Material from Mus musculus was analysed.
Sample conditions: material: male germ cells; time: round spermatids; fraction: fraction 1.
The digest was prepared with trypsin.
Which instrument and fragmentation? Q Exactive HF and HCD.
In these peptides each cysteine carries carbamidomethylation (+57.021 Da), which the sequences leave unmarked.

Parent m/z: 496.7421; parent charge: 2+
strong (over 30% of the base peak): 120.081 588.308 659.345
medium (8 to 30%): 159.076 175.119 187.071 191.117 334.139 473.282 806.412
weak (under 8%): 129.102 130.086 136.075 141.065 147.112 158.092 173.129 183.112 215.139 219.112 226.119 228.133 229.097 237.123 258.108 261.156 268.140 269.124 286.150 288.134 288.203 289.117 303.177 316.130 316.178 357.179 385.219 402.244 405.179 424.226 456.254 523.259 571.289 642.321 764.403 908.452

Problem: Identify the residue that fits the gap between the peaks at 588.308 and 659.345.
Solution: The gap amounts to 71.037; the matching residue is alanine (A) at residue mass 71.037.

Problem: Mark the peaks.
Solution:
- 175.119: y1
- 303.177: y2
- 402.244: y3
- 473.282: y4
- 588.308: y5
- 659.345: y6
- 806.412: y7
- 187.071: b2
- 334.139: b3
- 405.179: b4
- 158.092: y1-NH3
- 286.150: y2-NH3
- 385.219: y3-NH3
- 456.254: y4-NH3
- 642.321: y6-NH3
- 316.130: b3-H2O
- 159.076: a2
- 191.117: int AF-CO
- 219.112: int AF
- 228.133: int VQ
- 258.108: int ADA
- 357.179: int ADAV
- 120.081: Imm-F

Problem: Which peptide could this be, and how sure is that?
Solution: DAFADAVQR
Assignment confidence: 0.99

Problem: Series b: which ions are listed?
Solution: b2, b3 and b4.

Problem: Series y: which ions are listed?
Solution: y1, y2, y3, y4, y5, y6 and y7.